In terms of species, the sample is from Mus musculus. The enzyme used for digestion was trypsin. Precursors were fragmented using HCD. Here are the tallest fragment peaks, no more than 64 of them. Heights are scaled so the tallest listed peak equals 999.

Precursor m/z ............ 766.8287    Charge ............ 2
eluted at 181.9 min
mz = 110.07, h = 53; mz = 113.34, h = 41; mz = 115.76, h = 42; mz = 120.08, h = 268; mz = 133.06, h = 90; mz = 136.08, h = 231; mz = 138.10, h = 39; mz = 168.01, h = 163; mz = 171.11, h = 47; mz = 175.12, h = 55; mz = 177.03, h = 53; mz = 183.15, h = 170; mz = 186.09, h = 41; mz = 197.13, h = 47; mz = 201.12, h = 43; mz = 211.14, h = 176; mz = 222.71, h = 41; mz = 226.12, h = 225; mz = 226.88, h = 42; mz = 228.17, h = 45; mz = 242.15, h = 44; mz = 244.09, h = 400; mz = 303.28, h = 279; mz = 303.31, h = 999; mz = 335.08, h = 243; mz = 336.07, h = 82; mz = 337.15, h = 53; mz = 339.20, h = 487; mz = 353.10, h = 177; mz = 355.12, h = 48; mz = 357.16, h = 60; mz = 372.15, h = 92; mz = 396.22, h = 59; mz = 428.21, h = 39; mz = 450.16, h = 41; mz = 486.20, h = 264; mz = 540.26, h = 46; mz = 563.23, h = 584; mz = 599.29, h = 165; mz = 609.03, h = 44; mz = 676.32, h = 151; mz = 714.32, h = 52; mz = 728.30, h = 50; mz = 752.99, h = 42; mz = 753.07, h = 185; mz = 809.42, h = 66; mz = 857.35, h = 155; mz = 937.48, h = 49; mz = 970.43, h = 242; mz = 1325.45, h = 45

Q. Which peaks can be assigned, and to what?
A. 168.01 (y1+ +C(+45.99)), 353.10 (y3+ +QG), 563.23 (y5+ +PL), 676.32 (y6+ +L), 244.09 (b2+ +DQ), 372.15 (b3+ +Q), 728.30 (b6+ +PQM), 857.35 (b7+ +E), 970.43 (b8+ +L), 335.08 (y3-H2O+), 336.07 (y3-NH3+), 355.12 (b3-NH3+), 339.20 (PLQ internal), 357.16 (PQM internal), 396.22 (PLQG internal), 486.20 (PQME internal), 599.29 (PQMEL internal)

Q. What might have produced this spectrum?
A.
* DQQPQMELPLQGC(+45.99) 99%

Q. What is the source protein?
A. Actin filament-associated protein 1 (Afap1, Q80YS6), residues 188 to 200.

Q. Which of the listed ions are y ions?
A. y1, y3, y5 and y6.